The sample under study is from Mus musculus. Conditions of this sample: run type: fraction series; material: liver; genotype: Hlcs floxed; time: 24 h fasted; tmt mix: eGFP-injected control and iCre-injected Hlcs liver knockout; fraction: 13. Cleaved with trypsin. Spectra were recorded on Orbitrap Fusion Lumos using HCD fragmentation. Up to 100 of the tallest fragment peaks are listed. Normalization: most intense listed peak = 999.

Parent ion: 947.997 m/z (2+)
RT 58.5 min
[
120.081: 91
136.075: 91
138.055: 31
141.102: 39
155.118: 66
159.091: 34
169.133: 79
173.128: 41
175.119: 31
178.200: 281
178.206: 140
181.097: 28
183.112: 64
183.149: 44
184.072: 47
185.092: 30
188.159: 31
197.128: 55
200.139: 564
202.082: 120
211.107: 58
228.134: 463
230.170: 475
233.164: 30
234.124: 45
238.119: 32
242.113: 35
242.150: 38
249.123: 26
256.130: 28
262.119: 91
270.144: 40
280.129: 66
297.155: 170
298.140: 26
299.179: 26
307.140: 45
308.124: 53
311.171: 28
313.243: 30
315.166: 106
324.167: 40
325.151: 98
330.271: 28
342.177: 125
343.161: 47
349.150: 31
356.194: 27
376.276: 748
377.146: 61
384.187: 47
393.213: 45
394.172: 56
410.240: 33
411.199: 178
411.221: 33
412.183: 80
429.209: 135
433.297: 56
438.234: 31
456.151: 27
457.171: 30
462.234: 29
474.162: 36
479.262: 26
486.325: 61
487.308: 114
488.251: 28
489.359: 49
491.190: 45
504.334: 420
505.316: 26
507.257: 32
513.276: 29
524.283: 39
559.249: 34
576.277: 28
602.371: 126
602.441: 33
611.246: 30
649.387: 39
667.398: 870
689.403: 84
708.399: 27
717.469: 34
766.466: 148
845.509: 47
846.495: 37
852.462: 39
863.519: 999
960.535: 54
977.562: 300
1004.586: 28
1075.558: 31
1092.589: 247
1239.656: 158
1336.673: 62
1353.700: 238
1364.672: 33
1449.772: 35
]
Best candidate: NINSINFDNPVYQK[TMT6plex]
Conf.: near certain
Formula: C82[13C]4H132N21[15N]O26
Calculated monoisotopic mass: 1893.9788 Da
Bond coverage: 12 of 13
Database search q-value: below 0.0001
Protein's organism: Mus musculus
Neutral mass: 1893.979 Da
Assigned peaks: 863.52 is y5, 667.40 is y3, 376.28 is y1, 200.14 is a2, 230.17 is intact tag, 228.13 is b2, 504.33 is y2, 977.56 is y6, 1092.59 is y7, 1353.70 is y9, 411.20 is b4-H2O, 297.16 is int INS-H2O, 1239.66 is y8, 766.47 is y4, 429.21 is b4, 342.18 is b3, 202.08 is int NS, 487.31 is y2-NH3, 315.17 is int INS, 325.15 is b3-NH3, 120.08 is imm F, 136.08 is imm Y, 262.12 is int NF, 412.18 is b4-NH3, 169.13 is int PV-CO, 1336.67 is y9-NH3, 377.15 is int NFD, 486.33 is y2-H2O, 211.11 is b2-NH3, 197.13 is int PV, 960.54 is y6-NH3, 184.07 is int NS-H2O, 234.12 is int NF-CO, 491.19 is int NFDN, 324.17 is b3-H2O, 649.39 is y3-H2O, 524.28 is b5-H2O, 846.50 is y5-NH3, 1075.56 is y7-NH3, 462.23 is int SINF, 311.17 is int NPV, 488.25 is int PVYQ